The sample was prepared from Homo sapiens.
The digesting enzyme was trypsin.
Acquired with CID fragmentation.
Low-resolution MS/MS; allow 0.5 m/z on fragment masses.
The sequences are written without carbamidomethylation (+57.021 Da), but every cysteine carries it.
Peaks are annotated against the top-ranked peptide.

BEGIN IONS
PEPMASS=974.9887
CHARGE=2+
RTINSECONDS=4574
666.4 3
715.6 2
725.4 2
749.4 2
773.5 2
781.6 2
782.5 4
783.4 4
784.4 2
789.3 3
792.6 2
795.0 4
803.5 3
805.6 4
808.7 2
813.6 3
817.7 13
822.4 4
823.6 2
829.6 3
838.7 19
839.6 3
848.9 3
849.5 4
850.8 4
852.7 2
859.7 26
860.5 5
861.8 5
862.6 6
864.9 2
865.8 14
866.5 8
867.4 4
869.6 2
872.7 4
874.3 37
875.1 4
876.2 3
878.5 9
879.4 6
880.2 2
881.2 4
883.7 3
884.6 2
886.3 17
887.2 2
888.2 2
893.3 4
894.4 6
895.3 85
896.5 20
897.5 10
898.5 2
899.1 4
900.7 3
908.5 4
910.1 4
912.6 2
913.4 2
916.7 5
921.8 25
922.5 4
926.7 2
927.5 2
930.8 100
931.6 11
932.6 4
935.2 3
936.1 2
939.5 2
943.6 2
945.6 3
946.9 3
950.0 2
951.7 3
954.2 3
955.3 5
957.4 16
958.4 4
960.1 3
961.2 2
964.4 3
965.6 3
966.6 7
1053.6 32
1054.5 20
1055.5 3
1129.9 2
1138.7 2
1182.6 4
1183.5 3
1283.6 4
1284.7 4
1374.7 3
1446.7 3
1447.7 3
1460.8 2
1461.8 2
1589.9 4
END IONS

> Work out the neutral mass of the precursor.
Computed: 1947.963 Da. Method: (m/z − 1.00728) × 2.

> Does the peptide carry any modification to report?
Negative.

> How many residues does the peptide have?
A total of 18 residues.

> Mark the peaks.
| m/z | ion |
|---|---|
| 666.4 | b5 |
| 749.4 | b6-H2O |
| 859.7 | b15^2 |
| 878.5 | b7-H2O |
| 879.4 | b7-H2O 13C |
| 895.3 | b16^2 |
| 930.8 | b17^2 |
| 965.6 | a8 |
| 1053.6 | y11 |
| 1054.5 | y11 13C |
| 1182.6 | y12 |
| 1183.5 | y12 13C |
| 1283.6 | y13 |
| 1284.7 | y13 13C |
| 1446.7 | y14 |
| 1447.7 | y14 13C |
| 1460.8 | b13 |
| 1461.8 | b13 13C |

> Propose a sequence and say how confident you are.
IILYYTEPGSHVSQEAAA
Estimated probability: 0.99

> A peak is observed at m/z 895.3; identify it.
m/z 895.3 corresponds to b16^2, i.e. the first 16 residues (IILYYTEPGSHVSQEA), charge 2+.